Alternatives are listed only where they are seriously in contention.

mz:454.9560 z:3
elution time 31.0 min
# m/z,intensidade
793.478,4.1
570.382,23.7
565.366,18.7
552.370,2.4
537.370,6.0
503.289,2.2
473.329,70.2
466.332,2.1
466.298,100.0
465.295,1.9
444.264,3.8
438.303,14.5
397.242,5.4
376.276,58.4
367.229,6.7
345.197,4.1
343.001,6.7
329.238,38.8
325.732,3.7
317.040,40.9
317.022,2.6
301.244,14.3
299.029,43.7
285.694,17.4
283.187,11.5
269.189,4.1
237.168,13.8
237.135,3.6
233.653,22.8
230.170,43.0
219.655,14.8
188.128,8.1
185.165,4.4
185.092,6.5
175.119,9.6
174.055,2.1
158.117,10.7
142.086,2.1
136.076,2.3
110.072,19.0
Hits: {"[+229.1629]-VHVIDPPK[+229.1629]": 0.98}
Formula: C58[13C]8H109N13[15N]2O15 | Calculated monoisotopic mass: 1361.8437 Da | Mass error: +1.8 ppm | Bonds covered: 6 of 7 | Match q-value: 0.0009 | Protein match: Myosin-binding protein C, slow-type (Mybpc1, A0A571BEN1) | Position in protein: 503-510 | Neutral mass: 1361.846 Da | Stretches of unproven order: I4-D5
Assignments: 466.298: b2; 473.329: y2; 376.276: y1; 230.170: tag ion; 329.238: b1; 570.382: y3; 233.653: b2^2; 110.072: immonium H; 565.366: b3; 285.694: y3^2; 438.303: a2; 301.244: a1; 237.168: y2^2; 283.187: b3^2; 537.370: a3; 397.242: b5^2; 793.478: b5; 237.135: int(HV); 552.370: y3-18

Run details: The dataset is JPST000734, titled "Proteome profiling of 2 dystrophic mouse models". Sampled organism(s): Mus musculus. Conditions of this sample: strain: C57BL/6 background; material: tibialis anterior muscle; health: mixed: healthy and Duchenne muscular dystrophy models; multiplexed genotypes: wild type, mdx, mdx52 (3 mice each); fraction: IEF fraction 72. Digestion: trypsin. Recorded with HCD fragmentation (instrument: Q Exactive).